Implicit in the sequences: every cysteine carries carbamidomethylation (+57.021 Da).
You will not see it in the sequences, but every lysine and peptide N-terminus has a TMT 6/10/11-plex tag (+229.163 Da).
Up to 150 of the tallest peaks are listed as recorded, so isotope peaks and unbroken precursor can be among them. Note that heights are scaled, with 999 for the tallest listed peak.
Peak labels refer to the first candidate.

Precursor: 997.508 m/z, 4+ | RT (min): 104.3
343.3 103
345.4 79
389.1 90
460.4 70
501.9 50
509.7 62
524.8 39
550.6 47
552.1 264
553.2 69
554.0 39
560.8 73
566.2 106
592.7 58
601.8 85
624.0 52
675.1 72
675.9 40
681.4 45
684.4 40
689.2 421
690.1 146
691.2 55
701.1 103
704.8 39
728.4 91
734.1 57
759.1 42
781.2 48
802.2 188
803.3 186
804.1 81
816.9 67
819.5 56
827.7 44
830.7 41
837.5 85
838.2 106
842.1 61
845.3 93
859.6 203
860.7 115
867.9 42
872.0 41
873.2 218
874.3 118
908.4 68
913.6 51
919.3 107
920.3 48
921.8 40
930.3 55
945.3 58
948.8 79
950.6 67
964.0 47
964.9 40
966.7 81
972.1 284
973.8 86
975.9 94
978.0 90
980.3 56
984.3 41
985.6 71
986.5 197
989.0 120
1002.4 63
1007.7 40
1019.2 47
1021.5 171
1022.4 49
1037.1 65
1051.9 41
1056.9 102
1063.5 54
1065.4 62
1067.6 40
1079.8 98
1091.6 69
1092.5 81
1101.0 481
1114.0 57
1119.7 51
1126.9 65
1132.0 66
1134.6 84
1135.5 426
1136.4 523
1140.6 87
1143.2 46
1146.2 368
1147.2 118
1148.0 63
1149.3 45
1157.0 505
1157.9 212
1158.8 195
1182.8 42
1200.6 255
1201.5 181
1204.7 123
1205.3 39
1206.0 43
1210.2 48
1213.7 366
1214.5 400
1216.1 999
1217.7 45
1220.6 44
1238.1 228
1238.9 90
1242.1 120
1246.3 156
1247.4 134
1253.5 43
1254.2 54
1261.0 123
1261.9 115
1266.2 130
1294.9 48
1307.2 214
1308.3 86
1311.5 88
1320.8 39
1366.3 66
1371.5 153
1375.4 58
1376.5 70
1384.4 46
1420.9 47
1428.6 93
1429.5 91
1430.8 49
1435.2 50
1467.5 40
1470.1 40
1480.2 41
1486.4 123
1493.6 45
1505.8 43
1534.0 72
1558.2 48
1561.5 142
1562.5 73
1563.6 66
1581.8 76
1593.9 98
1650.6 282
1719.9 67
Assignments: 389.1 -> y3 | 552.1 -> y4 | 689.2 -> y5 | 802.2 -> y6 | 873.2 -> y7 | 1002.4 -> y8 | 566.2 -> y9^2 | 1246.3 -> y10 | 1375.4 -> y11 | 1561.5 -> y13 | 973.8 -> y17^2 | 1135.5 -> y20^2 | 1261.0 -> y22^2 | 701.1 -> b4 | 919.3 -> b5 | 972.1 -> b14^2 | 1021.5 -> b15^2 | 1101.0 -> b17^2 | 1157.0 -> b18^2 | 1213.7 -> b19^2 | 1242.1 -> b20^2 | 1371.5 -> b22^2 | 1428.6 -> b23^2 | 984.3 -> y8-H2O | 553.2 -> y4 iso1 | 690.1 -> y5 iso1 | 874.3 -> y7 iso1 | 920.3 -> b5 iso1 | 1247.4 -> y10 iso1 | 1562.5 -> y13 iso1
Best candidate: IPNFW(+31.99)VTTFVNHPQVSALLGEEDEEALHYLTR
Est. probability: 85%
Not ruled out: nothing close
Modified residues: dioxidation on W5
Elemental formula: C179[13C]4H273N44[15N]O55
Calculated monoisotopic mass: 3986.0053 Da
Backbone bonds with an ion: 19 of 31
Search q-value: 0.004

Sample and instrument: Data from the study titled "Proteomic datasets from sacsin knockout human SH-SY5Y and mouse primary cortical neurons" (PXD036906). Species of origin: Mus musculus. The protease here was trypsin. Fragmentation: CID. Fragment tolerance: 0.5 m/z.